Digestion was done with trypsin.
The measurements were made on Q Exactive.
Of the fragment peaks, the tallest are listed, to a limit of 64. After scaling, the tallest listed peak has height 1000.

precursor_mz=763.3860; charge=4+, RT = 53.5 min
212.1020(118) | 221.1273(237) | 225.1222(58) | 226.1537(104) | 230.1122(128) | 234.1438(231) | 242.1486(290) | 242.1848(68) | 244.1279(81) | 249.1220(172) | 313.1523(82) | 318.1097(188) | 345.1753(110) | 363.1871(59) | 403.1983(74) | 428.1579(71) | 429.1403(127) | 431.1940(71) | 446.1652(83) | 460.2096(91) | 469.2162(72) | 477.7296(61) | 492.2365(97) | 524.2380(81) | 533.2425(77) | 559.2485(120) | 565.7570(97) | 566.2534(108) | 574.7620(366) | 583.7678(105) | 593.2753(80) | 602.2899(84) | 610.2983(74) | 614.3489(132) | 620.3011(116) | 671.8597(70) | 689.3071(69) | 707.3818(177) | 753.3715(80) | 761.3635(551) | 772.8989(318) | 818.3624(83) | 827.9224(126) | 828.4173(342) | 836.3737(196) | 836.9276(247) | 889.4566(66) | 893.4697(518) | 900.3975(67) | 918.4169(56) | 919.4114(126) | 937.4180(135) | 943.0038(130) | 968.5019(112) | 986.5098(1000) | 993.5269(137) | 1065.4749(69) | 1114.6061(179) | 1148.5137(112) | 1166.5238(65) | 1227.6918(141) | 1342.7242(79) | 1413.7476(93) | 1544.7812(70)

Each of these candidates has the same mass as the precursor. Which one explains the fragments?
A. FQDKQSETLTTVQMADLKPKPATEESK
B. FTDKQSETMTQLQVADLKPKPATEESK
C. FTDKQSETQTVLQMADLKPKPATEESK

Candidate C. Matching b and y ions: 18 for A, 20 for B and 28 for C.

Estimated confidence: 0.99
Fragment annotation: 234.1438 y2 | 363.1871 y3 | 593.2753 y5 | 761.3635 y7 | 889.4566 y8 | 986.5098 y9 | 1114.6061 y10 | 1227.6918 y11 | 614.3489 y11 2+ | 1342.7242 y12 | 671.8597 y12 2+ | 1413.7476 y13 | 707.3818 y13 2+ | 1544.7812 y14 | 772.8989 y14 2+ | 836.9276 y15 2+ | 893.4697 y16 2+ | 943.0038 y17 2+ | 993.5269 y18 2+ | 249.1220 b2 | 620.3011 b5 | 836.3737 b7 | 937.4180 b8 | 469.2162 b8 2+ | 1065.4749 b9 | 533.2425 b9 2+ | 1166.5238 b10 | 583.7678 b10 2+ | 345.1753 y3-H2O | 827.9224 y15-H2O 2+ | 828.4173 y15-NH3 2+ | 602.2899 b5-H2O | 818.3624 b7-H2O | 919.4114 b8-H2O | 460.2096 b8-H2O 2+ | 524.2380 b9-H2O 2+ | 1148.5137 b10-H2O | 574.7620 b10-H2O 2+ | 221.1273 a2 | 212.1020 TQ-H2O internal | 226.1537 KP internal | 230.1122 TQ internal | 242.1486 LQ internal | 242.1848 LK internal | 244.1279 DK internal | 318.1097 MAD internal | 431.1940 MADL internal | 446.1652 QMAD internal